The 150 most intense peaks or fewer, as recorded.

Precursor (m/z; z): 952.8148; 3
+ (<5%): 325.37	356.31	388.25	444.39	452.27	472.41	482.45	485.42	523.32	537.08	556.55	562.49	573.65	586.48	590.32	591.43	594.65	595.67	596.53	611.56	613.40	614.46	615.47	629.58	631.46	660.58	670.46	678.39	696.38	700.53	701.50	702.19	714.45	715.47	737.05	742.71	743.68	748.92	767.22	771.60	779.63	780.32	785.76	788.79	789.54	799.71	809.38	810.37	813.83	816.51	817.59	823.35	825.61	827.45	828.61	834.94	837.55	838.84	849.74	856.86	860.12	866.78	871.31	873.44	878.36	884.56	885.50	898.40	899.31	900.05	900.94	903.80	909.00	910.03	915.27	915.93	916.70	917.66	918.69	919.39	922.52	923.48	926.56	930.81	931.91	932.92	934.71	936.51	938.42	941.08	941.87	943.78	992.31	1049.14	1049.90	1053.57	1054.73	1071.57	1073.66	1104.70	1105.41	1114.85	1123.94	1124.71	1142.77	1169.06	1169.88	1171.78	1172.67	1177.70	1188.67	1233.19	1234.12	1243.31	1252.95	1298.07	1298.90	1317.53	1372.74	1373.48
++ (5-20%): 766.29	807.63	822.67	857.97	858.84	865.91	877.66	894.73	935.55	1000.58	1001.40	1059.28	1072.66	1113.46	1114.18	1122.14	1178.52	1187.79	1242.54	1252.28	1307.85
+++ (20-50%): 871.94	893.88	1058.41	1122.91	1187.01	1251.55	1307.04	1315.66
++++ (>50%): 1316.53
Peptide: LIEEEQDTLAALETLDAGKPYHSNAK (prob. 95%)
Mods: none
Monoisotopic mass: 2855.4189 Da
Mass error: +1.3 ppm
Precursor neutral mass: 2855.423 Da
Assignments:
614.46 → b5
615.47 → b5 iso1
816.51 → y7
817.59 → y7 iso1
822.67 → y15^2+
857.97 → y16^2+
877.66 → y24^3+
893.88 → y17^2+
1000.58 → y19^2+
1001.40 → y9
1058.41 → y20^2+
1071.57 → b9
1072.66 → y10
1073.66 → y10 iso1
1122.14 → y21^2+
1187.01 → y22^2+
1251.55 → y23^2+
1315.66 → y24^2+

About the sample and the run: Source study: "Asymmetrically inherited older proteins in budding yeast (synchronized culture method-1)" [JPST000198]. The sample was obtained from Saccharomyces cerevisiae. The sample: material: mother cells; treatment: alpha-factor synchronization; time: one cell cycle after G1 release; fraction: fraction 4. The digest was prepared with trypsin. The spectra were recorded on LTQ Orbitrap. MS2 resolution: low (0.5 m/z tolerance).